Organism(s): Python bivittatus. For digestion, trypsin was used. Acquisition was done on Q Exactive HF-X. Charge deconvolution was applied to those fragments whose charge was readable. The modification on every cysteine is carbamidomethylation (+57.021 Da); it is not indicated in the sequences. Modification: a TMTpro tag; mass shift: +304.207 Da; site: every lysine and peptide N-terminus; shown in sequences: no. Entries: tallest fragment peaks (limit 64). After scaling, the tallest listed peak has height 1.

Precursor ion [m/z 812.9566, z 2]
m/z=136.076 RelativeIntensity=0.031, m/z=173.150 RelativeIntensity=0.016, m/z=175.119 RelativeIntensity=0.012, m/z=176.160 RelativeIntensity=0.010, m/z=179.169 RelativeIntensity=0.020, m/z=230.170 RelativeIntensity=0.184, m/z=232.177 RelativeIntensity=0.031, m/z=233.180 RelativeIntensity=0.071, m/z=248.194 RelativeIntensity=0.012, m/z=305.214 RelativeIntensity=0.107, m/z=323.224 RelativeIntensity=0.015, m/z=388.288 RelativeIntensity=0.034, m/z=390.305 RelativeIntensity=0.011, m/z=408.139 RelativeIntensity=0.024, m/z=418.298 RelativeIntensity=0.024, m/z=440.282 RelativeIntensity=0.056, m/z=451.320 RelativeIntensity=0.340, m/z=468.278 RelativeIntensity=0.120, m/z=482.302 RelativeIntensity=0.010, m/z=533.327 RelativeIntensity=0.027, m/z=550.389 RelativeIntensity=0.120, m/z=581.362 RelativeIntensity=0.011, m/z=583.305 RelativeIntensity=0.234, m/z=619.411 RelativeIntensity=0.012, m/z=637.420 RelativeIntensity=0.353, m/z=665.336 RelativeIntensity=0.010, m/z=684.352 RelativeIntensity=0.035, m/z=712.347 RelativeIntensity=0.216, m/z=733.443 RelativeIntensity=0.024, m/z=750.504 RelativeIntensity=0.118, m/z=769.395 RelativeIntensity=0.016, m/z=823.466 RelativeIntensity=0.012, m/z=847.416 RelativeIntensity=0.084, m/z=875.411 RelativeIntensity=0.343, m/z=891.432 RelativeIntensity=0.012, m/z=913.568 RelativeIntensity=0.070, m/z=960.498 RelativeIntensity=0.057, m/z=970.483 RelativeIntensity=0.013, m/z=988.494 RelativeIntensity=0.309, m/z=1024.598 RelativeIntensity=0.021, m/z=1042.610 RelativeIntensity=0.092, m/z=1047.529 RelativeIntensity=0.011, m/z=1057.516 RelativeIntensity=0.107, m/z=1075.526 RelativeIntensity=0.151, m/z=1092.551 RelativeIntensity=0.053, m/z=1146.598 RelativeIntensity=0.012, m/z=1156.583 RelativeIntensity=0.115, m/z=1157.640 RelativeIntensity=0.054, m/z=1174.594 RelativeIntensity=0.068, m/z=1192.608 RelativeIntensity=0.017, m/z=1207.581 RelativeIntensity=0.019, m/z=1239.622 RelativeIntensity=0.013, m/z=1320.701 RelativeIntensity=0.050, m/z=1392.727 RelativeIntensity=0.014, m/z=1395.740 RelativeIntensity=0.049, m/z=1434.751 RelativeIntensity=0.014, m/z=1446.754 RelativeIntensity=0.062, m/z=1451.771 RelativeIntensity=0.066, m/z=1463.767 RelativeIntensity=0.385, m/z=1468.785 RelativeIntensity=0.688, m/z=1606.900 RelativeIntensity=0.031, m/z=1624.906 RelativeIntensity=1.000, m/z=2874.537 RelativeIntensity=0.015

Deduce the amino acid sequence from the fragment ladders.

From precursor m/z 812.9566 and charge 2+, the neutral mass comes to 1623.899 Da.

y series, C-terminal end first, starting from the mass of water plus a proton (19.018):
y1 451.320: +432.302 = K(+304.21)
y2 550.389: +99.069 = V
y3 637.420: +87.031 = S
y4 750.504: +113.084 = L/I
y5 913.568: +163.064 = Y
y6 1042.610: +129.042 = E
y7 1157.640: +115.030 = D
Remainder from the last y ion to MH+: 467.27 = Y with the terminal +304.21

The b ions, taken from the N-terminus, build up from a proton (1.007):
b1 468.278: +467.271 = Y with the terminal +304.21
b2 583.305: +115.027 = D
b3 712.347: +129.042 = E
b4 875.411: +163.064 = Y
b5 988.494: +113.083 = L/I
b6 1075.526: +87.032 = S
b7 1174.594: +99.068 = V
Subtract the last b ion from the whole peptide (MH+, less water): 432.30 = K(+304.21)

YDEYISVK is the matched peptide, and its calculated mass is 1623.901 Da. The masses do not tell L from I, so that choice is not read from the ladders.

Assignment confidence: very high, 99%
Identified fragments:
- 136.076: Y immonium
- 305.214: intact tag
- 408.139: DEY internal
- 440.282: a1
- 451.320: y1
- 468.278: b1
- 550.389: y2
- 583.305: b2
- 619.411: y3-H2O
- 637.420: y3
- 684.352: a3
- 712.347: b3
- 750.504: y4
- 847.416: a4
- 875.411: b4
- 913.568: y5
- 960.498: a5
- 970.483: b5-H2O
- 988.494: b5
- 1024.598: y6-H2O
- 1042.610: y6
- 1047.529: a6
- 1057.516: b6-H2O
- 1075.526: b6
- 1146.598: a7
- 1156.583: b7-H2O
- 1157.640: y7
- 1174.594: b7
- 1624.906: p